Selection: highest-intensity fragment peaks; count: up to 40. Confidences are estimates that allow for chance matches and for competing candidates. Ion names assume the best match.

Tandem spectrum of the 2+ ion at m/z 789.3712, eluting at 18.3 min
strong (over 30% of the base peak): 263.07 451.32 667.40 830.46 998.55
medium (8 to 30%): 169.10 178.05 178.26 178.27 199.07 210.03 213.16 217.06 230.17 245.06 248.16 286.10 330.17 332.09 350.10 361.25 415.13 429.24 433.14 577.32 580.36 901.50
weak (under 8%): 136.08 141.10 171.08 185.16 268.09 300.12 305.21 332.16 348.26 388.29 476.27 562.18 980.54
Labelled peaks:
136.08: imm(Y)
141.10: PA-CO internal
169.10: PA internal
199.07: b2-CH4SO
245.06: b2-H2O
263.07: b2
286.10: b3-CH4SO
305.21: tag ion
332.09: b3-H2O
332.16: PAY internal
350.10: b3
433.14: b4-H2O
451.32: y1
562.18: b5-H2O
580.36: y2
667.40: y3
830.46: y4
901.50: y5
980.54: y6-H2O
998.55: y6
Match: M(+15.99)DSTEPAYSEK(+304.21)
Confidence: 99%
Mods: oxidation on M1 and a TMTpro tag on K11
Monoisotopic mass: 1576.7251 Da
Precursor mass error: +1.7 ppm
Explained intensity: 73%
Protein match: Elongation factor 1-alpha 2 (Eef1a2, P62631)
Residues: 155-165
Species: Mus musculus
Precursor neutral mass: 1576.728 Da
Stretches of unproven order: M1-D2, T4-E5

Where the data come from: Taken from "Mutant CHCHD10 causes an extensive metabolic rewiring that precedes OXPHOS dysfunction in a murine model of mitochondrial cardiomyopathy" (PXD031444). The sample was prepared from Mus musculus. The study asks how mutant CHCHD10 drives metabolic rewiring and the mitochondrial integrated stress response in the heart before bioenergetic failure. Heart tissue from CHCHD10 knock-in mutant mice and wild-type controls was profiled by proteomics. Sample conditions: material: heart. Cleaved with trypsin. The spectra come from Orbitrap Fusion Lumos, and fragmentation was by HCD.